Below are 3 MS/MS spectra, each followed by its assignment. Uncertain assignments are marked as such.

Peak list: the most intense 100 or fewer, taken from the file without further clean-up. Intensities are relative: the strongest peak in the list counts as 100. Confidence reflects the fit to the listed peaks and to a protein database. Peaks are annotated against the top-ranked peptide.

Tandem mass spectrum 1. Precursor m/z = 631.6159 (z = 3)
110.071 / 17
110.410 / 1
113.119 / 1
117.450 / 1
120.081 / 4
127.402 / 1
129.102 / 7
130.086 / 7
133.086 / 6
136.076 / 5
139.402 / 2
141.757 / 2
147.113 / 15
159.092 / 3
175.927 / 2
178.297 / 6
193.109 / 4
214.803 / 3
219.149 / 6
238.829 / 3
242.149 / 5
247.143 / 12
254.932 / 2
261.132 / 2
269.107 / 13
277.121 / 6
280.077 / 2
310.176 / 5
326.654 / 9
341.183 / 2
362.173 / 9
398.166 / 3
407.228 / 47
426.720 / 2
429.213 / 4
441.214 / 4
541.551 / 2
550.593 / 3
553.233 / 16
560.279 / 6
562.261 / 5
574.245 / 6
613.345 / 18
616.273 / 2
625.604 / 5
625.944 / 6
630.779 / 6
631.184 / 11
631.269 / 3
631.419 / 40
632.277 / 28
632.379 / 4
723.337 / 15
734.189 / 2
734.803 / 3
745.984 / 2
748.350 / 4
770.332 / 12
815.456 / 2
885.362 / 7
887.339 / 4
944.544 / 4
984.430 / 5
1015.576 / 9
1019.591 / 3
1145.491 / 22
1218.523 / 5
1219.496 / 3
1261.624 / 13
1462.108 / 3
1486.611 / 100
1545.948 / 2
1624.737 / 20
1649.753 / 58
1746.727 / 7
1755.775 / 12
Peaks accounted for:
110.071,Imm-H
120.081,Imm-F
129.102,y1-H2O
130.086,y1-NH3
136.076,Imm-Y
147.113,y1
159.092,Imm-W
269.107,b2
277.121,b4++
310.176,y2
326.654,b5++
362.173,b6++
398.166,b3-H2O
407.228,y3
553.233,b4
625.944,prec-NH3+++
723.337,b6
734.803,b12-H2O++
748.350,y6
885.362,y7
984.430,y8
1145.491,b9
1486.611,b12
1624.737,y13
1746.727,b14
1755.775,y14
Sequence: HMFHVAWVDPEDPYK with a sodium ion in place of a proton (+21.982 Da) (unlocalised)
Match confidence: 90%
Species: Homo sapiens

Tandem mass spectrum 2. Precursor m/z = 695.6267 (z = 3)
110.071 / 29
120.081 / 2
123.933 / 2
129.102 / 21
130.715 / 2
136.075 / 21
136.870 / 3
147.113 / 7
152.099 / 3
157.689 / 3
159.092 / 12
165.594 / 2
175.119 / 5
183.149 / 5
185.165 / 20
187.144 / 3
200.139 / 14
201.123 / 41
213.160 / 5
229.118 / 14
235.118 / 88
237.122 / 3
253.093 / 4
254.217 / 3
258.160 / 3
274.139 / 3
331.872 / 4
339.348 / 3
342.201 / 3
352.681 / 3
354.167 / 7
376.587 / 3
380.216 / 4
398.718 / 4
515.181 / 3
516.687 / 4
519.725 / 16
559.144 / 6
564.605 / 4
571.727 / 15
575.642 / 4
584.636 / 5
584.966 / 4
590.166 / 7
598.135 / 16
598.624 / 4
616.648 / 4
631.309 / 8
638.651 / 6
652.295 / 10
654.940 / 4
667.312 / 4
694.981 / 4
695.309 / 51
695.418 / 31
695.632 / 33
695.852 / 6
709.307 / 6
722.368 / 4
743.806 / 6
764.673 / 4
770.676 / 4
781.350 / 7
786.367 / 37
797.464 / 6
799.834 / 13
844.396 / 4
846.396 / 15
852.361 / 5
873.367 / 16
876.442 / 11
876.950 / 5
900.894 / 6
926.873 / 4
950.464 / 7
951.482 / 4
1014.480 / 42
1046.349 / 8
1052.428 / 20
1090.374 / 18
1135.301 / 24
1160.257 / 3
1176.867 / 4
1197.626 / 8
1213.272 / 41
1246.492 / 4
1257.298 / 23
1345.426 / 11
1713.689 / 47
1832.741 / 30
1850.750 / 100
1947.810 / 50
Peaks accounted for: none made
Sequence: unassigned

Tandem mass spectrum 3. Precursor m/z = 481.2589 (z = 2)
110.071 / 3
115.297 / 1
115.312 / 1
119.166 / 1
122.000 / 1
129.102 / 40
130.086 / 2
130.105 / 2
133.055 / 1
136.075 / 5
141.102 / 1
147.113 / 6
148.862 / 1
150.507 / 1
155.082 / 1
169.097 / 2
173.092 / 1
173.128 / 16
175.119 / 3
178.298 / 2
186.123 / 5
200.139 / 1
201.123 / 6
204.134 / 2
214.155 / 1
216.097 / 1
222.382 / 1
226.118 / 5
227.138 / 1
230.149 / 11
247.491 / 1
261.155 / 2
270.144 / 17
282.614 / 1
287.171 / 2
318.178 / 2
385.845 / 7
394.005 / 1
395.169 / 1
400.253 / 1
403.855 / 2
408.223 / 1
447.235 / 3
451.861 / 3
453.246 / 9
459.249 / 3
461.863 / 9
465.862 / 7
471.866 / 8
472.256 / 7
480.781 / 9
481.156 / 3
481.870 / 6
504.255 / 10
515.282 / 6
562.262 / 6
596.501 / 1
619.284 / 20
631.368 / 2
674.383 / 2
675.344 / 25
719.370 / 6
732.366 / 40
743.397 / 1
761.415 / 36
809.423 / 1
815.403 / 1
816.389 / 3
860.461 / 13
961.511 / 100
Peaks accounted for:
129.102,y1-H2O
130.086,y1-NH3
130.105,y1-H2O isotope
147.113,y1
261.155,y2
270.144,b2-NH3
287.171,b2
400.253,b3
447.235,y3
472.256,prec-H2O++
515.282,b4
562.262,y4
675.344,y5
815.403,b6
860.461,y6
961.511,prec
Sequence: TK(cam)IDWNK
Match confidence: 50%
Could also be: TKID(cam)WNK (prob. 20%); another sequence or form (prob. 30%)
The fragments leave the site open.

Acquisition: Source species: Homo sapiens. Affinity purification-mass spectrometry of Twin-Strep-tagged PD-1 expressed in Jurkat T cells to define the PD-1 interactome after contact with Raji B cells, with or without PD-L1 and the superantigen SEE. Cells were lysed before or 2 and 5 min after contact, with untagged PD-1 Jurkat cells as specificity controls, in three biological replicates. The runs here are peak lists from data-dependent runs used for spectral library building. Protease used: trypsin. Run on Orbitrap Fusion Lumos. Note that fragments of known charge are reported as if singly charged.